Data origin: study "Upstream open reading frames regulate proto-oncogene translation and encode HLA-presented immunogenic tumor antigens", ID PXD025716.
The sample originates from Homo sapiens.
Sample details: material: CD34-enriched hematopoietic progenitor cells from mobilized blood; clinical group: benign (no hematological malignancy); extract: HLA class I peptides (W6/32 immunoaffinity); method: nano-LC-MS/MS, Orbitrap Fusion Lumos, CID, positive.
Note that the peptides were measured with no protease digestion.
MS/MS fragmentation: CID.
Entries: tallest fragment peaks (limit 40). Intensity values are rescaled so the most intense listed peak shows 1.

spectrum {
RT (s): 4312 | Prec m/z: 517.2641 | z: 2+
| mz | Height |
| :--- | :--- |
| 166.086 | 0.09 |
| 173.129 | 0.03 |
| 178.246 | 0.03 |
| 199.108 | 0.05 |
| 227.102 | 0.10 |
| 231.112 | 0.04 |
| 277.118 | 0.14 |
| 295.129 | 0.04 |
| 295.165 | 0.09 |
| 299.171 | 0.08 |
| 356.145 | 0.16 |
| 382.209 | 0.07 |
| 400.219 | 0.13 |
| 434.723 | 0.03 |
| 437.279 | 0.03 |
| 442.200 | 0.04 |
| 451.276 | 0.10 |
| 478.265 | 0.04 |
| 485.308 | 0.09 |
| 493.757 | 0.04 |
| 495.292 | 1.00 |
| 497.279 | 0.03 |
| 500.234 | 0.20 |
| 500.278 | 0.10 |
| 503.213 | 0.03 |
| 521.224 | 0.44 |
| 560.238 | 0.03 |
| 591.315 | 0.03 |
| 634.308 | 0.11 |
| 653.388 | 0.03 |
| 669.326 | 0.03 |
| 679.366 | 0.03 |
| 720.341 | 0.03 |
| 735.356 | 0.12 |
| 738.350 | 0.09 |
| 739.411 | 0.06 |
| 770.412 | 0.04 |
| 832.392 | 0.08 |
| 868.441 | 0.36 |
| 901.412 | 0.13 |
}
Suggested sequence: NAITLPEEF
Conf.: confident
Molecular formula: C47H72N10O16 | Calculated monoisotopic mass: 1032.5128 Da | Precursor error: +0.8 ppm | Precursor neutral mass: 1032.514 Da | Order not shown by the fragments: N1-I3, P6-E7
Annotated peaks:
166.086: y1
199.108: int. PE-CO
227.102: int. PE
277.118: y2-H2O
295.129: y2
299.171: b3
356.145: int. PEE
382.209: b4-H2O
400.219: b4
495.292: b5-H2O
503.213: y4-H2O
521.224: y4
634.308: y5
735.356: y6
868.441: b8
Probably mixed in: TVYGGLM(ox)YI (2+), giving y2 295.165, y3 442.200, b6 591.315, y6 669.326, b7 738.350, y7 832.392, b8 901.412